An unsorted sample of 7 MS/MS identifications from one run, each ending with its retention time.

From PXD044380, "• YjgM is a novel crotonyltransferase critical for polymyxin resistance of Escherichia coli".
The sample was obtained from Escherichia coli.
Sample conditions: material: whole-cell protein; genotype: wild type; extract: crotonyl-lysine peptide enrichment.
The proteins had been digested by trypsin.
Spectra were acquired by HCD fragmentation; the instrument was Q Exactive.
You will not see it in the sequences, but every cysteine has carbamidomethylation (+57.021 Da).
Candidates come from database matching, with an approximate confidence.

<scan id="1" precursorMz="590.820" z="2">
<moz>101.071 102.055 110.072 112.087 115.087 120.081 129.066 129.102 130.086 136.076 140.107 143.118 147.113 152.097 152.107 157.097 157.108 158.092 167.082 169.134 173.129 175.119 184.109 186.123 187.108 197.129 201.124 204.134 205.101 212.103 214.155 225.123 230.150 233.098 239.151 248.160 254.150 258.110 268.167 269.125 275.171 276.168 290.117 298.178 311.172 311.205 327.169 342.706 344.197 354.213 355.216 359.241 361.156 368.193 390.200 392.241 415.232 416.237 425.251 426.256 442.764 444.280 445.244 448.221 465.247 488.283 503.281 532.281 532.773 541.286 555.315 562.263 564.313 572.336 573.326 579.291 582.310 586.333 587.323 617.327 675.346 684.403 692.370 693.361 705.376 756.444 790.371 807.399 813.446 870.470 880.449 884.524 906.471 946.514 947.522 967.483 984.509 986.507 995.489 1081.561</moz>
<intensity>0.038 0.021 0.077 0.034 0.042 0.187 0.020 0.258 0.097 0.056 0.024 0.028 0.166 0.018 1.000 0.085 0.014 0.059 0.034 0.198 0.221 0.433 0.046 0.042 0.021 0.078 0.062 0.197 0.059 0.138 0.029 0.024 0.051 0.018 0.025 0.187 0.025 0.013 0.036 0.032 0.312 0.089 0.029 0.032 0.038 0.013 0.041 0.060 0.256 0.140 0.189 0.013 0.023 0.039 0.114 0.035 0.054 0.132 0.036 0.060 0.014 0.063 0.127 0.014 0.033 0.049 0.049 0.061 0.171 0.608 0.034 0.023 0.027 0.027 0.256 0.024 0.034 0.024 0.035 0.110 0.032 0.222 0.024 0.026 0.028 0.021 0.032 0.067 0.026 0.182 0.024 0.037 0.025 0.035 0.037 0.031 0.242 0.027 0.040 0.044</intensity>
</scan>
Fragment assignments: 147.113 is y1 +K | 204.134 is y2 +G | 275.171 is y3 +A | 390.200 is y4 +D | 503.281 is y5 +L | 617.327 is y6 +N | 813.446 is y7 +K[+68.0262] | 870.470 is y8 +G | 984.509 is y9 +N | 1081.561 is y10 +P | 541.286 is y10(2+) | 197.129 is b2 +VP | 311.172 is b3 +N | 368.193 is b4 +G | 564.313 is b5 +K[+68.0262] | 906.471 is b8 +NLD | 129.102 is y1-H2O | 130.086 is y1-NH3 | 186.123 is y2-H2O | 187.108 is y2-NH3 | 967.483 is y9-NH3 | 532.281 is y10-H2O(2+) | 532.773 is y10-NH3(2+) | 169.134 is a2 | 582.310 is precursor-NH3(2+) | 269.125 is int. PNG | 465.247 is int. PNGK[+68.0262] | 579.291 is int. PNGK[+68.0262]N | 692.370 is int. PNGK[+68.0262]NL
Candidates, best first:
- VPNGK[+68.0262]NLDAGK (99%)
Elution time: 8.4 minutes

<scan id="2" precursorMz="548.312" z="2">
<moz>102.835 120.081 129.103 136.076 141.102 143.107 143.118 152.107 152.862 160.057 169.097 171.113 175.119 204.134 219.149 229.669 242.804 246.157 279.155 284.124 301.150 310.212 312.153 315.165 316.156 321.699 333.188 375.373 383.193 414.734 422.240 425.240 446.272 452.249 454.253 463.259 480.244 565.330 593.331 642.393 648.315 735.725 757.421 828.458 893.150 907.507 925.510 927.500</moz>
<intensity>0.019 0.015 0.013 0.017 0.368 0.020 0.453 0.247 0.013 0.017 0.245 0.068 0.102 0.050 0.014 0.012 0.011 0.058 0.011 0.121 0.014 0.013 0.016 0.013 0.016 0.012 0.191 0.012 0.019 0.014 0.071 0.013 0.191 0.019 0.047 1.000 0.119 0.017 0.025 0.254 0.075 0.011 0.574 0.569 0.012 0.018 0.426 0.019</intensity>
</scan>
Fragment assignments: 175.119 is y1 +R | 246.157 is y2 +A | 333.188 is y3 +S | 446.272 is y4 +I | 642.393 is y5 +K[+68.0262] | 321.699 is y5(2+) | 757.421 is y6 +D | 828.458 is y7 +A | 414.734 is y7(2+) | 925.510 is y8 +P | 463.259 is y8(2+) | 171.113 is b2 +GI | 907.507 is y8-H2O | 454.253 is y8-H2O(2+) | 452.249 is b9-H2O(2+) | 143.118 is a2 | 141.102 is int. PA-CO | 169.097 is int. PA | 284.124 is int. PAD | 310.212 is int. K[+68.0262]I | 312.153 is int. DK[+68.0262] | 383.193 is int. ADK[+68.0262] | 425.240 is int. DK[+68.0262]I | 480.244 is int. PADK[+68.0262] | 593.331 is int. PADK[+68.0262]I
Candidates, best first:
- GIPADK[+68.0262]ISAR (99%)
Elution time: 15.0 minutes

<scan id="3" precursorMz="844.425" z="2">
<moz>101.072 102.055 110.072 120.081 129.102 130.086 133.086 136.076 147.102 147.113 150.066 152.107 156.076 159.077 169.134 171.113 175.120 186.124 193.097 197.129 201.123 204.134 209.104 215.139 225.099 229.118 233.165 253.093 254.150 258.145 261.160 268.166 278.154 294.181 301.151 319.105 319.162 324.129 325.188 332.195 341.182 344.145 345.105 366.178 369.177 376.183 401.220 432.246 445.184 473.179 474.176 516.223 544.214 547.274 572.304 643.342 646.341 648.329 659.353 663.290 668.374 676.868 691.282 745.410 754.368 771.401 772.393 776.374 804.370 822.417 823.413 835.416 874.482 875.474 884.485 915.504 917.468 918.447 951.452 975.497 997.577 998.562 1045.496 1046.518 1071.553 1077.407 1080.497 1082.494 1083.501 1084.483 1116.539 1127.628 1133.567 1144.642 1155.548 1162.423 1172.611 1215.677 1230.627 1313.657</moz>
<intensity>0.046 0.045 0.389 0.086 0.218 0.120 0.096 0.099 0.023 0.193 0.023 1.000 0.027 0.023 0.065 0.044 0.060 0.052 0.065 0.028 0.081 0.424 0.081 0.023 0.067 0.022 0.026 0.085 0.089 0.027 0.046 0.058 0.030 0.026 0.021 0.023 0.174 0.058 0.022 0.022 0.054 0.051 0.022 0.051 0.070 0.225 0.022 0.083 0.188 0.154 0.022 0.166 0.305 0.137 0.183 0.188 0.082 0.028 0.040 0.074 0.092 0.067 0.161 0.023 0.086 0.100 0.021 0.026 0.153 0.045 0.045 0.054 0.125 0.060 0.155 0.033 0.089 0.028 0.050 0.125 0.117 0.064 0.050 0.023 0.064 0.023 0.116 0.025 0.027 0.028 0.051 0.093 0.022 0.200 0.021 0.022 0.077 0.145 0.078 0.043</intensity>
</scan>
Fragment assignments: 147.113 is y1 +K | 204.134 is y2 +G | 319.162 is y3 +D | 376.183 is y4 +G | 572.304 is y5 +K[+68.0262] | 643.342 is y6 +A | 771.401 is y7 +Q | 884.485 is y8 +L | 997.577 is y9 +L | 1144.642 is y10 +F | 1215.677 is y11 +A | 676.868 is y12(2+) +H | 473.179 is b4 | 544.214 is b5 +A | 691.282 is b6 +F | 804.370 is b7 +L | 1116.539 is b10 +LQA | 129.102 is y1-H2O | 130.086 is y1-NH3 | 186.124 is y2-H2O | 301.151 is y3-H2O | 754.368 is y7-NH3 | 648.329 is b11-NH3(2+) | 193.097 is a2 | 445.184 is a4 | 516.223 is a5 | 663.290 is a6 | 776.374 is a7 | 835.416 is precursor-H2O(2+) | 209.104 is int. HA | 225.099 is int. DH-CO | 233.165 is int. FL-CO | 253.093 is int. DH | 254.150 is int. K[+68.0262]G | 261.160 is int. FL | 268.166 is int. AK[+68.0262] | 324.129 is int. DHA | 325.188 is int. AK[+68.0262]G | 332.195 is int. AFL | 369.177 is int. K[+68.0262]GD | 101.072 is Q immonium | 110.072 is H immonium | 120.081 is F immonium | 136.076 is Y immonium
Candidates, best first:
- GYDHAFLLQAK[+68.0262]GDGK (99%)
Elution time: 25.8 minutes

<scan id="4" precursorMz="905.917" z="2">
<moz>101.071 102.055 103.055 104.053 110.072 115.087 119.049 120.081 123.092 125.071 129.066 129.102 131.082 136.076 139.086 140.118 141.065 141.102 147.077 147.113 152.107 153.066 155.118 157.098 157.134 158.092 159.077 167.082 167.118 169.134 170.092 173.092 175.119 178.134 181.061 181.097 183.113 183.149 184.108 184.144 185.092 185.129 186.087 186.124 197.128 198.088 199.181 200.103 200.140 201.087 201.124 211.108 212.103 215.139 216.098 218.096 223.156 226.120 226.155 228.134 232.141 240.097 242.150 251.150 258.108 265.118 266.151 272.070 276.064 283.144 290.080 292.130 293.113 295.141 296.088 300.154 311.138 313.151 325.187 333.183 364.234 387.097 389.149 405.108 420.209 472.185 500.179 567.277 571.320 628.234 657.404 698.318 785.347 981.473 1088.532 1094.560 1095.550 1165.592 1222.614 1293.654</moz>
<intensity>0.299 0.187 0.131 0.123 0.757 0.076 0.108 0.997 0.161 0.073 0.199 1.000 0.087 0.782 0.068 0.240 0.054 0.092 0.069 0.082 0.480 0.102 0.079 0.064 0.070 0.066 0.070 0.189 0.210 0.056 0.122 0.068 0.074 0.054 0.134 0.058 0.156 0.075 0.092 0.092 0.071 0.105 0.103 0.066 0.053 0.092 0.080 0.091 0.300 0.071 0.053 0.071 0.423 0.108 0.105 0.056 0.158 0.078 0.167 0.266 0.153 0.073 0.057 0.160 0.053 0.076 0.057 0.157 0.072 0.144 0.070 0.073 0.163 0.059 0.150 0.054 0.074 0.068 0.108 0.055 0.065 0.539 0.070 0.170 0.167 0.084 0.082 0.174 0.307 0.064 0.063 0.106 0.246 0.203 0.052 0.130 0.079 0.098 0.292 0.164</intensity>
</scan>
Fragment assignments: 147.113 is y1 +K | 420.209 is y4 +SGE | 567.277 is y5 +F | 698.318 is y6 +M | 785.347 is y7 +S | 981.473 is y8 +K[+68.0262] | 1094.560 is y9 +I | 1165.592 is y10 +A | 1222.614 is y11 +G | 1293.654 is y12 +A | 290.080 is b2 +EC | 405.108 is b3 +D | 129.102 is y1-H2O | 272.070 is b2-H2O | 387.097 is b3-H2O | 500.179 is b4-H2O | 628.234 is b6-H2O | 102.055 is a1 | 200.103 is int. AGA | 242.150 is int. LAG | 292.130 is int. FSG | 300.154 is int. DLA | 389.149 is int. CDL | 104.053 is M immonium | 120.081 is F immonium
Candidates, best first:
- ECDLAGAIK[+68.0262]SMFSGEK (99%)
Elution time: 51.2 minutes

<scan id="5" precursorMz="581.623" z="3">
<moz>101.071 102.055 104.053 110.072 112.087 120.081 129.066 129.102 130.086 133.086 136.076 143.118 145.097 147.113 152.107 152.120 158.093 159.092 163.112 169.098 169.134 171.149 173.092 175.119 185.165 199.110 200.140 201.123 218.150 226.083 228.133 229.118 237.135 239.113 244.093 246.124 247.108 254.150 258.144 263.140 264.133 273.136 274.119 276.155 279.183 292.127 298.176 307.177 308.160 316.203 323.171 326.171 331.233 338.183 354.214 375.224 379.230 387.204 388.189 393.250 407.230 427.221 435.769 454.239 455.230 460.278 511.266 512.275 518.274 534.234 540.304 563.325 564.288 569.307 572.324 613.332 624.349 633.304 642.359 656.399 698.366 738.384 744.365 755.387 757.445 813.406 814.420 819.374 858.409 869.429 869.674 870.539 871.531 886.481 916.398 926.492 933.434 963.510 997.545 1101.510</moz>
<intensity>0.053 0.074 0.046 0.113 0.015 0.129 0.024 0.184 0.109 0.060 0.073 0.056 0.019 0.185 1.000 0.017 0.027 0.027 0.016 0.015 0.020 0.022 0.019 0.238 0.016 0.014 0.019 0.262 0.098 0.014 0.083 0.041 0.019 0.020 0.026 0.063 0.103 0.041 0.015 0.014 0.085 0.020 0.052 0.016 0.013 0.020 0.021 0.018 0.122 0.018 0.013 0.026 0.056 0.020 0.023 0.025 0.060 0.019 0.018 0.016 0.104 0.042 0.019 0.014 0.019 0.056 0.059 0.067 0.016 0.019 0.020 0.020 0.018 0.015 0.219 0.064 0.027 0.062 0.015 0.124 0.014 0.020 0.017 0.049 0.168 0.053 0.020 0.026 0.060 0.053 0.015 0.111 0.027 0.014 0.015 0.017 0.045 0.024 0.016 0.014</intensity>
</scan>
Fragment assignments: 147.113 is y1 +K | 276.155 is y2 +E | 375.224 is y3 +V | 512.275 is y4 +H | 613.332 is y5 +T | 744.365 is y6 +M | 858.409 is y7 +N | 1101.510 is y9 +NE | 642.359 is b5 | 129.102 is y1-H2O | 130.086 is y1-NH3 | 258.144 is y2-H2O | 307.177 is b2-H2O | 308.160 is b2-NH3 | 454.239 is b3-H2O | 455.230 is b3-NH3 | 511.266 is b4-H2O | 624.349 is b5-H2O | 738.384 is b6-H2O | 101.071 is a1 | 338.183 is int. THV | 102.055 is E immonium | 104.053 is M immonium | 110.072 is H immonium | 120.081 is F immonium
Candidates, best first:
- QK[+68.0262]FGINENMTHVEK (99%)
Elution time: 19.2 minutes

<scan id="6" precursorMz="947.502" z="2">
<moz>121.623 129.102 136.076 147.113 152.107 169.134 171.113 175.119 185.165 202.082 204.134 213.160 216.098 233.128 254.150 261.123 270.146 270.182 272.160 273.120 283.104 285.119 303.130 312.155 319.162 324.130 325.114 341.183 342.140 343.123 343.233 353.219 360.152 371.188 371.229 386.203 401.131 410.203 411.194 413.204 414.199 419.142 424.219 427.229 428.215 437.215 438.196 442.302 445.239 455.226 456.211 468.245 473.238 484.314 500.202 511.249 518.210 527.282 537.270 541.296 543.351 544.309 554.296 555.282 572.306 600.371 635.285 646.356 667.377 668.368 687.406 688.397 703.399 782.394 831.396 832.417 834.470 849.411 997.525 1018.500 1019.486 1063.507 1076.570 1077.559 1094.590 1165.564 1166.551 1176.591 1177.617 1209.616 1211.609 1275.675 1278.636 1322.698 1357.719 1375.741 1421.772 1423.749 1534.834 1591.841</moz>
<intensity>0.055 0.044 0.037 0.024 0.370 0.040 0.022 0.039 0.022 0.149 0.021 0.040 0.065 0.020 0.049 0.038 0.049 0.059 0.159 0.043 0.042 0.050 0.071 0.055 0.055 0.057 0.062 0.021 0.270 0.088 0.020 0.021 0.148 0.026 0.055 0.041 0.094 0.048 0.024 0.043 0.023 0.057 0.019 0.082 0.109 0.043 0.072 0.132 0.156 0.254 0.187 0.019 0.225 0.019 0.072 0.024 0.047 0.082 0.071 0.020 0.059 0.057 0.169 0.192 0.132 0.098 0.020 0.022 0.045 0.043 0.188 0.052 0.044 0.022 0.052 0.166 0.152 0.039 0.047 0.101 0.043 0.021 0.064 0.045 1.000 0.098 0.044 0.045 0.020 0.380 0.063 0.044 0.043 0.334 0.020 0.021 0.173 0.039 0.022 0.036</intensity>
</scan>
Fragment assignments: 147.113 is y1 +K | 442.302 is y3 +K[+68.0262]V | 543.351 is y4 +T | 600.371 is y5 +G | 687.406 is y6 +S | 834.470 is y7 +F | 997.525 is y8 +Y | 1094.590 is y9 +P | 1209.616 is y10 +D | 1322.698 is y11 +I | 1421.772 is y12 +V | 202.082 is b2 +SN | 303.130 is b3 +T | 360.152 is b4 +G | 473.238 is b5 +L | 572.306 is b6 +V | 129.102 is y1-H2O | 1076.570 is y9-H2O | 1077.559 is y9-NH3 | 285.119 is b3-H2O | 342.140 is b4-H2O | 343.123 is b4-NH3 | 455.226 is b5-H2O | 456.211 is b5-NH3 | 554.296 is b6-H2O | 555.282 is b6-NH3 | 667.377 is b7-H2O | 668.368 is b7-NH3 | 445.239 is a5 | 544.309 is a6 | 171.113 is int. GL | 185.165 is int. LV-CO | 213.160 is int. LV | 216.098 is int. NT | 233.128 is int. PY-CO | 254.150 is int. TGL-H2O | 261.123 is int. PY | 270.182 is int. GLV | 272.160 is int. TGL | 273.120 is int. NTG | 371.229 is int. TGLV | 386.203 is int. NTGL | 136.076 is Y immonium
Candidates, best first:
- SNTGLVIDPYFSGTK[+68.0262]VK (98%)
Elution time: 38.3 minutes

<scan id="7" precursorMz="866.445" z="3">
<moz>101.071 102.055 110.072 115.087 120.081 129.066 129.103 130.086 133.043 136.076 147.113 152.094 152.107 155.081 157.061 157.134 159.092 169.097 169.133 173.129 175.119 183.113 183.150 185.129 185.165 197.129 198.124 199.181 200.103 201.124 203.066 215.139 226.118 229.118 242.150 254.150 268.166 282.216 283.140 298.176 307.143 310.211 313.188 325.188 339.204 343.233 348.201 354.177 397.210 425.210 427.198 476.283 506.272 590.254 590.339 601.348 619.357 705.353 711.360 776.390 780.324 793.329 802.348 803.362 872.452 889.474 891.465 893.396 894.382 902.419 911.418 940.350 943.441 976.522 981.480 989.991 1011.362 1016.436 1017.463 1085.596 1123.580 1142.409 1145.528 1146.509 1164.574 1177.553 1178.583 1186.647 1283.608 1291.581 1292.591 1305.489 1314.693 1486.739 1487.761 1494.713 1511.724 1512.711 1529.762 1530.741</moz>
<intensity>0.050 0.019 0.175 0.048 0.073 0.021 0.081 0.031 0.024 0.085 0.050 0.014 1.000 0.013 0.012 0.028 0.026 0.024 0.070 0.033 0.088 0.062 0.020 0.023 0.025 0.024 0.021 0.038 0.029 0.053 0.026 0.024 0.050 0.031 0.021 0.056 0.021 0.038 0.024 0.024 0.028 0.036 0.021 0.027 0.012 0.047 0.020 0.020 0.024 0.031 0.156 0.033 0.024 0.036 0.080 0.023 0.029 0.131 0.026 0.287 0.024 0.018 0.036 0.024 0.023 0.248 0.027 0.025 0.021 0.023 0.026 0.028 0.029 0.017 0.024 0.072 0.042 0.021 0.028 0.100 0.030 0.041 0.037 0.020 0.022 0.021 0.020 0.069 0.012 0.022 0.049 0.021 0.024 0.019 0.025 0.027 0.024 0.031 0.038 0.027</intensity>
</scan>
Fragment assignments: 175.119 is y1 +R | 476.283 is y4 +STL | 705.353 is y6 +DN | 776.390 is y7 +A | 889.474 is y8 +L | 1085.596 is y9 +K[+68.0262] | 1186.647 is y10 +T | 1314.693 is y11 +Q | 989.991 is y16(2+) | 201.124 is b2 +IS | 619.357 is b6 | 976.522 is b9 +PPY | 872.452 is y8-NH3 | 981.480 is y16-NH3(2+) | 183.113 is b2-H2O | 254.150 is b3-H2O | 601.348 is b6-H2O | 1494.713 is b13-H2O | 173.129 is a2 | 348.201 is int. PLH | 793.329 is int. PPYFCQ | 101.071 is Q immonium | 110.072 is H immonium | 120.081 is F immonium | 133.043 is C(cam) immonium | 136.076 is Y immonium
Candidates, best first:
- ISAPLHPPYFCQTK[+68.0262]LADNSTLR (99%)
Elution time: 36.4 minutes